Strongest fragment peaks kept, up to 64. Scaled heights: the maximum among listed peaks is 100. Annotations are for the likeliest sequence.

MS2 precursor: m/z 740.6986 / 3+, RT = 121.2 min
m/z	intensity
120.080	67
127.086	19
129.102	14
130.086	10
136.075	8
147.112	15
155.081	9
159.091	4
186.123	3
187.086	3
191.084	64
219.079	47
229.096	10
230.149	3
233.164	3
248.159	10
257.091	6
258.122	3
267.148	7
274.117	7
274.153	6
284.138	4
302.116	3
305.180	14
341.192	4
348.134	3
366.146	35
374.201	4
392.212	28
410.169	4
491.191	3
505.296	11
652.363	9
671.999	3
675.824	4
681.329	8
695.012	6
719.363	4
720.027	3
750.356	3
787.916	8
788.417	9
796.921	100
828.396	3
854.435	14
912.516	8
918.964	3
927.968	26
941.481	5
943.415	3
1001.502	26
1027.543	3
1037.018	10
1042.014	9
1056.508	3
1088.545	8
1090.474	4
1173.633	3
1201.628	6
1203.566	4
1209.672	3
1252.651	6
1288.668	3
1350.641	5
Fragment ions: Imm-F (120.080) | y1-H2O (129.102) | y1-NH3 (130.086) | y1 (147.112) | b2-CH4SO (155.081) | a2 (191.084) | b2 (219.079) | y2-H2O (230.149) | y2 (248.159) | y3 (305.180) | internal-PSR (341.192) | b3-H2O (348.134) | b3 (366.146) | y4-H2O (374.201) | y4 (392.212) | internal-FFD (410.169) | y5 (505.296) | y6 (652.363) | internal-PSRPQD (681.329) | prec-CH4SO^3 (719.363) | y14-H2O^2 (787.916) | y14-H2O^2 iso1 (788.417) | y14^2 (796.921) | y15^2 (854.435) | y8 (912.516) | y16-H2O^2 (918.964) | y16^2 (927.968) | y17^2 (1001.502) | y9 (1027.543) | y18^2 (1037.018) | y11 (1252.651)
Best match: M(+15.99)AFFDPSRPQDFLFISGTK
Conf.: very strong
Chemical formula: C103H150N24O29S
Calculated monoisotopic mass: 2219.0721 Da
Error: +0.8 ppm
Share of listed intensity explained: 78%
Cleavages seen: 14 of 18
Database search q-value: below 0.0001
Precursor neutral mass: 2219.074 Da
Residues whose order the peaks leave open: P6-R8, P9-Q10, F12-L13

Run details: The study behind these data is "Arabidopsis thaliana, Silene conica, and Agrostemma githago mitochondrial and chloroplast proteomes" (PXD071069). Experimental condition: organism: Arabidopsis thaliana; strain: Col-0; material: purified chloroplasts from rosette leaves; time: about 9 weeks after sowing; medium: potting mix, short day (10 h light); extract: PreOmics iST lysis, S-trap tryptic digest. Proteins were proteolysed with trypsin. MS instrument: Q Exactive HF | fragmentation: HCD.